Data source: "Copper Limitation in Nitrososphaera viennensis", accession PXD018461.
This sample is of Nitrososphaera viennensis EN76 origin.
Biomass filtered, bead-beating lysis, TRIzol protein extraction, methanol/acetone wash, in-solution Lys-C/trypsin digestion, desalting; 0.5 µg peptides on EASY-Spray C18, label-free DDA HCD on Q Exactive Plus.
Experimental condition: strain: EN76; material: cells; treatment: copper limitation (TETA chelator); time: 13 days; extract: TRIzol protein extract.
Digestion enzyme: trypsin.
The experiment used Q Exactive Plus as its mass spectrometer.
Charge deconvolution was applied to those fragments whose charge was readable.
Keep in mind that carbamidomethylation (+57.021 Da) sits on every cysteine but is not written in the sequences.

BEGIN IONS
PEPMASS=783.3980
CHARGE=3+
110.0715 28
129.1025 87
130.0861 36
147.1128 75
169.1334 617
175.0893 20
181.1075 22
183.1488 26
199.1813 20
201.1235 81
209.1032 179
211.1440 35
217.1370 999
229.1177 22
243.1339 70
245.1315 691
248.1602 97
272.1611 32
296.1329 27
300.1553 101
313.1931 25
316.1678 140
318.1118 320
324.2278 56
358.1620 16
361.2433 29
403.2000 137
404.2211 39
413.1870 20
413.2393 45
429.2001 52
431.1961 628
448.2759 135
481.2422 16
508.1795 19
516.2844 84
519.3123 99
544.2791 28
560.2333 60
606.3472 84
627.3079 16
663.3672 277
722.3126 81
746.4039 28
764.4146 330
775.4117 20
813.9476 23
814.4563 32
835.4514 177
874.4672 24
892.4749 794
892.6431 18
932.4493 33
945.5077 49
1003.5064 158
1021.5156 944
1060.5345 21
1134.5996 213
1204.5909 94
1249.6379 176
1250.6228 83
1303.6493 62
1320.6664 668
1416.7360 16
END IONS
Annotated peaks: {"b2": 209.1032, "y3-NH3": 316.1678, "y12": 1204.5909, "b7": 722.3126, "y13": 1303.6493, "y9": 945.5077, "y4": 404.2211, "b9": 932.4493, "y16²⁺ isotope": 814.4563, "imm. H": 110.0715, "b3": 296.1329, "y16²⁺": 813.9476, "a2": 181.1075, "y10": 1060.5345, "y7": 775.4117, "b5-H2O": 508.1795, "y14": 1416.7360}
ID: AHSDDPVPLLVSGN(deam)GIKQDASAR, fairly high, 90%
Formula: C99H162N30O36
Precursor error: -2.0 ppm
Protein's organism: Nitrososphaera viennensis